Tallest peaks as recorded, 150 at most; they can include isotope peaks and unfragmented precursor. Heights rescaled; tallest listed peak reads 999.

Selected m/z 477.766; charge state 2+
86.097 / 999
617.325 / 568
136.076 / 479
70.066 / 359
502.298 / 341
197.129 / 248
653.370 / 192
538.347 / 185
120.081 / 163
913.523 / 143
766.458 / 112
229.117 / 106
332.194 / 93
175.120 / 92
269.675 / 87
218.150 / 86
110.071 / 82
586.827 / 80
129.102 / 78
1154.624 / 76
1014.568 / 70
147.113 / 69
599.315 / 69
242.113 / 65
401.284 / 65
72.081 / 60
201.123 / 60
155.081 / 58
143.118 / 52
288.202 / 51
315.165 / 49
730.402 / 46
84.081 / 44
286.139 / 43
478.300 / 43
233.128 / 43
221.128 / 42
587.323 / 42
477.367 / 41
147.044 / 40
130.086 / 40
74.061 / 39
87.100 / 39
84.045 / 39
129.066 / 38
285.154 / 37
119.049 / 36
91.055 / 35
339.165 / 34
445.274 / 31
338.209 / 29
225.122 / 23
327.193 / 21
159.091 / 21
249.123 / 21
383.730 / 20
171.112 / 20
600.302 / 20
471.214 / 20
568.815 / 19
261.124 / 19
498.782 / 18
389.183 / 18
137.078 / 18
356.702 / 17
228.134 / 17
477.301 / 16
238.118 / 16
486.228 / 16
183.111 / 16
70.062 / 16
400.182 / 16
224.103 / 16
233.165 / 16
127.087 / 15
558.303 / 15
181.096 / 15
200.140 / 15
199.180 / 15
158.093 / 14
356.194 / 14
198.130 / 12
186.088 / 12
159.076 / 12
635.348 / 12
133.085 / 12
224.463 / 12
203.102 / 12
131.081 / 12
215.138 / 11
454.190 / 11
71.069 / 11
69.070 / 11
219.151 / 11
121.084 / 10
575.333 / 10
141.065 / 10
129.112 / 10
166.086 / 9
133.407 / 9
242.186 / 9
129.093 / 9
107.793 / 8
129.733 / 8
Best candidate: [-17.0265]-QILDGLNAK
Chance of being right: 0.99
Chemical formula: C42H71N11O14
Theoretical neutral mass: 953.5182 Da
Matched intensity: 49%
Cleavages seen: 7 of 8
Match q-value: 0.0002
Order not fixed by the main ion series: Q1-I2
Fragment matches: 84.045 a1; 84.081 imm K-NH3; 86.097 imm L/I; 87.100 imm L/I isotope; 129.102 y1-H2O; 130.086 y1-NH3; 143.118 GL-CO internal; 147.113 y1; 158.093 NA-CO internal; 171.112 GL internal; 186.088 NA internal; 197.129 a2; 198.130 a2 isotope; 200.140 y2-H2O; 201.123 y2-NH3; 218.150 y2; 219.151 y2 isotope; 225.122 b2; 228.134 LN internal; 229.117 LD internal; 285.154 GLN internal; 286.139 LDG internal; 315.165 y3-NH3; 332.194 y3; 338.209 b3; 356.194 GLNA internal; 356.702 y7-H2O++; 400.182 DGLN internal; 445.274 y4; 502.298 y5; 599.315 y6-H2O; 600.302 y6-NH3; 617.325 y6; 730.402 y7

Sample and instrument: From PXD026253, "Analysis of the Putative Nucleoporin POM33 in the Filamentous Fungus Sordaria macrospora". Sample source (organism): Sordaria macrospora. Sample details: material: mycelium; medium: biomalt maize medium (BMM), liquid; time: 3 days growth; extract: anti-TagRFP-T pulldown, in-gel tryptic digest. For digestion, trypsin was used. Measured on Q Exactive HF. Fragment peaks have been charge-reduced to 1+ wherever their charge could be determined.